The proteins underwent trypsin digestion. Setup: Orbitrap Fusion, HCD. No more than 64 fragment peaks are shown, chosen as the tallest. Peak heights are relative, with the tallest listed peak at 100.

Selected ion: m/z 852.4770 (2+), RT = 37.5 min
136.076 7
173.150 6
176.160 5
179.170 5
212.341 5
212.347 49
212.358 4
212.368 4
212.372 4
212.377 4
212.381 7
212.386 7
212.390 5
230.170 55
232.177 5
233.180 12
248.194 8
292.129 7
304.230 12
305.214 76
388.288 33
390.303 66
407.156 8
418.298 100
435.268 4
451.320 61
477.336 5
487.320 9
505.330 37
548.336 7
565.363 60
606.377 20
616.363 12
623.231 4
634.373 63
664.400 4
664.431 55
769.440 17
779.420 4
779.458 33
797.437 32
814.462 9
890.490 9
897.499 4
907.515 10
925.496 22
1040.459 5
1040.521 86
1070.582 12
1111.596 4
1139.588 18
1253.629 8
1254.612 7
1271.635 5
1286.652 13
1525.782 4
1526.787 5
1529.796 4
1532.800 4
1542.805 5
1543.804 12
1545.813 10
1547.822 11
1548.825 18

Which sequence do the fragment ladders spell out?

The precursor ion (m/z 852.4770, charge 2+) has a neutral mass of 1702.939 Da.

In the y series, reading runs from the C-terminus and begins at water plus a proton (19.018):
y1 451.320: +432.302 = K(+304.21)
y2 565.363: +114.043 = N
y3 664.431: +99.068 = V
y4 779.458: +115.027 = D
y5 907.515: +128.057 = Q
y6 1070.582: +163.067 = Y
y8 1286.652: +216.070 = a gap (could be D + T, or E + S, in either order)
Gap from the last y ion to MH+: 417.29 = L/I with the terminal +304.21

The b ladder begins at 1.007 (a proton) and is read from the N-terminus:
b1 418.298: +417.291 = L/I with the terminal +304.21
b2 505.330: +87.032 = S
b3 634.373: +129.043 = E
b4 797.437: +163.064 = Y
b5 925.496: +128.059 = Q
b6 1040.521: +115.025 = D
b7 1139.588: +99.067 = V
b8 1253.629: +114.041 = N
Delta (MH+ - H2O - last b): 432.31 = K(+304.21)

The assignment is [TMTpro]-LSEYQDVNK[TMTpro], and calculation gives its mass as 1702.939 Da. The steps do not tell L from I, so the letters chosen there are not shown by the ladders.

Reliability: very high, 99%
Fragment ions: 451.32 y1, 565.36 y2, 664.43 y3, 779.46 y4, 907.52 y5, 1070.58 y6, 1286.65 y8, 418.30 b1, 505.33 b2, 634.37 b3, 797.44 b4, 925.50 b5, 1040.52 b6, 1139.59 b7, 1253.63 b8, 548.34 y2-NH3, 890.49 y5-NH3, 487.32 b2-H2O, 616.36 b3-H2O, 779.42 b4-H2O, 390.30 a1, 477.34 a2, 606.38 a3, 769.44 a4, 897.50 a5, 1111.60 a7, 292.13 internal YQ, 407.16 internal YQD, 136.08 imm(Y), 305.21 intact tag